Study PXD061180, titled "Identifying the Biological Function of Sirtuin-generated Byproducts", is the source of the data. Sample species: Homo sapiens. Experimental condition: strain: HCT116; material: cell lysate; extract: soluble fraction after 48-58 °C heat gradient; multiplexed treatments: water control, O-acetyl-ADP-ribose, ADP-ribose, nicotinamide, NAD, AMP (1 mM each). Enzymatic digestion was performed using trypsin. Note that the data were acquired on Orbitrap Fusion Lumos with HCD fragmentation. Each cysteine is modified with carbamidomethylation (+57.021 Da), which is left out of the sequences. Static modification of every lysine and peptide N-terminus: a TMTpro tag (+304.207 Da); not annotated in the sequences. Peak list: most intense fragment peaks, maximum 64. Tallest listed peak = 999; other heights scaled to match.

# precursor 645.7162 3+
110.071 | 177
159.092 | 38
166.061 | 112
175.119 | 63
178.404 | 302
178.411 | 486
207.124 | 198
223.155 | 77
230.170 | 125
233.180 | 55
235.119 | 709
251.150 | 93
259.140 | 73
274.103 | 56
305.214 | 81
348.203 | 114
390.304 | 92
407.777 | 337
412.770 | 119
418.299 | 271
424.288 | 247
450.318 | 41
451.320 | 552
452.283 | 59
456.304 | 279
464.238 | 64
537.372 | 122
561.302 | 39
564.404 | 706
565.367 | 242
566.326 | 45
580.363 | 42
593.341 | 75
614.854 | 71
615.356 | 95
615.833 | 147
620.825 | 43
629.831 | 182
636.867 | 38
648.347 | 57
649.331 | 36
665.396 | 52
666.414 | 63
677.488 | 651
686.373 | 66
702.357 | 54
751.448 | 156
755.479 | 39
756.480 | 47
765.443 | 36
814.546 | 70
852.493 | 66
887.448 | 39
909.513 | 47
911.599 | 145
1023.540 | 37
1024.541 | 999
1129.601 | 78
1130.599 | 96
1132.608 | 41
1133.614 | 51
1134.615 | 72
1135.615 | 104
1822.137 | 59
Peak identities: 1024.541 b6, 235.119 internal PH, 564.404 y2, 677.488 y3, 451.320 y1, 407.777 y4^2, 456.304 y5^2, 418.299 b1, 565.367 b2, 207.124 internal PH-CO, 629.831 b8^2, 110.071 Imm-H, 751.448 b3, 911.599 y5, 537.372 a2, 348.203 internal PHL, 251.150 internal HL, 390.304 a1, 305.214 intact tag, 223.155 internal HL-CO, 814.546 y4, 852.493 b4, 686.373 b9^2, 274.103 internal TGD, 909.513 b5, 620.825 b8-H2O^2, 159.092 Imm-W
Putative peptide: LFWTGDPHLIK, 0.99
PTMs: only the fixed ones | Share of listed intensity explained: 67% | Bond coverage: 10 of 10 | Species: Homo sapiens | Neutral mass: 1934.127 Da